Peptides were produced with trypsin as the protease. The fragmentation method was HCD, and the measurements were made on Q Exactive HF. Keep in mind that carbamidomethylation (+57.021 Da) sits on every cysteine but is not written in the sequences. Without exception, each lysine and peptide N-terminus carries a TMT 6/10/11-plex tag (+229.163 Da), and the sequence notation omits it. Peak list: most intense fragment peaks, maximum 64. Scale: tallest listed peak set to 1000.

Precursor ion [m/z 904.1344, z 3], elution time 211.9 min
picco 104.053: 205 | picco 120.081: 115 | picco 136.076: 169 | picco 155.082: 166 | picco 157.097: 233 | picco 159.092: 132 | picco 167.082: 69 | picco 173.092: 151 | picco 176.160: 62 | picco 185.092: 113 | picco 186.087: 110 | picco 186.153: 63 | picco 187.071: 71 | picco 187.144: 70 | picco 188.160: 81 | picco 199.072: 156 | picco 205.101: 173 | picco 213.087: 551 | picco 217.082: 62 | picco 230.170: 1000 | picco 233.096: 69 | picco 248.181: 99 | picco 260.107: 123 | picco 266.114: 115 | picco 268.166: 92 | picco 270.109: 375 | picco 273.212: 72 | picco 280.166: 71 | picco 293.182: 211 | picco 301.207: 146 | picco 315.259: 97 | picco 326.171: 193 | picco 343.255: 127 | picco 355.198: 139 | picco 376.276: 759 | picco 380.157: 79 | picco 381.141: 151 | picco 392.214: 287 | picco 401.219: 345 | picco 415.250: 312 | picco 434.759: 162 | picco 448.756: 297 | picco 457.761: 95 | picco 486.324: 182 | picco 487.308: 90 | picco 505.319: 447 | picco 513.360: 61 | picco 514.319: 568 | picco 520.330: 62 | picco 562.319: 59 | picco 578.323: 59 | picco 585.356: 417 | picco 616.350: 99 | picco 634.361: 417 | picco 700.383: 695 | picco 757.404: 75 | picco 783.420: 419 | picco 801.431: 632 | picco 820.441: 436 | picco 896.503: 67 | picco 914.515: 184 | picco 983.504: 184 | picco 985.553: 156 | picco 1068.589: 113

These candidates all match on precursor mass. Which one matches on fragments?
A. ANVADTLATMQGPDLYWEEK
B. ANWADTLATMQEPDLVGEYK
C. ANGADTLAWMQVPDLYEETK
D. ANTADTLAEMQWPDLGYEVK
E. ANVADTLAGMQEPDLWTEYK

Best fit: A

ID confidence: firm, 99%
Marked peaks:
M immonium 104.053
Y immonium 136.076
GP internal 155.082
W immonium 159.092
AT internal 173.092
PD-CO internal 185.092
QG internal 186.087
AD internal 187.071
DT-H2O internal 199.072
TM-CO internal 205.101
PD internal 213.087
DT internal 217.082
whole tag 230.170
TM internal 233.096
MQ internal 260.107
GPD internal 270.109
a_1 273.212
b_1 301.207
PDL internal 326.171
y_1 376.276
b_2 415.250
a_3 486.324
y_2-H2O 487.308
y_2 505.319
b_3 514.319
b_4 585.356
y_3-H2O 616.350
y_3 634.361
b_5 700.383
b_6-H2O 783.420
b_6 801.431
y_4 820.441
b_7-H2O 896.503
b_7 914.515
y_5 983.504
b_8 985.553
b_9-H2O 1068.589